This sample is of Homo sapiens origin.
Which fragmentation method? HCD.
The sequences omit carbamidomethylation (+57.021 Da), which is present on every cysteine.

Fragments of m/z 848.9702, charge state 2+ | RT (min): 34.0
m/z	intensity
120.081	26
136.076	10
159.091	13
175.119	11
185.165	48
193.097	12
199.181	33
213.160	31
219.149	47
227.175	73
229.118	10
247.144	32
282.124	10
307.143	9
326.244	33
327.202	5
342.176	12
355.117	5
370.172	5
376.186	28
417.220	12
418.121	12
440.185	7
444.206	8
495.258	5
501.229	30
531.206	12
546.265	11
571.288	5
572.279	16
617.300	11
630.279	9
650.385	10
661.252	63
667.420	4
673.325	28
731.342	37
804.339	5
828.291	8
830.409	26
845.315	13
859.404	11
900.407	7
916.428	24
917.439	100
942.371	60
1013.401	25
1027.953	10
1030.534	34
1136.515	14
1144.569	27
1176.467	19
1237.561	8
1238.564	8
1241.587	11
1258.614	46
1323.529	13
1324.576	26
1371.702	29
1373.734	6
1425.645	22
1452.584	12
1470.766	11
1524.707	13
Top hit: LIVLNNLSVNAENQR
Probability correct: 0.99
Also possible: none found
PTMs: none | Chemical formula: C72H125N23O24 | Error: -0.6 ppm | Bonds covered: 12 of 14 | Protein match: Armadillo repeat-containing X-linked protein 3 (ARMCX3, Q9UH62) | Location: 184-198 | Protein's organism: Homo sapiens | Precursor neutral mass: 1695.926 Da
Peaks accounted for: y1 (175.12); y3 (417.22); y4 (546.27); y5 (617.30); y6 (731.34); y7 (830.41); y8 (917.44); y9 (1030.53); y10 (1144.57); y11 (1258.61); y12 (1371.70); y13 (1470.77); b2 (227.18); b3 (326.24); b6 (667.42); y11-NH3 (1241.59); b6-NH3 (650.39); a2 (199.18); int(VLN) (327.20); int(LNN) (342.18)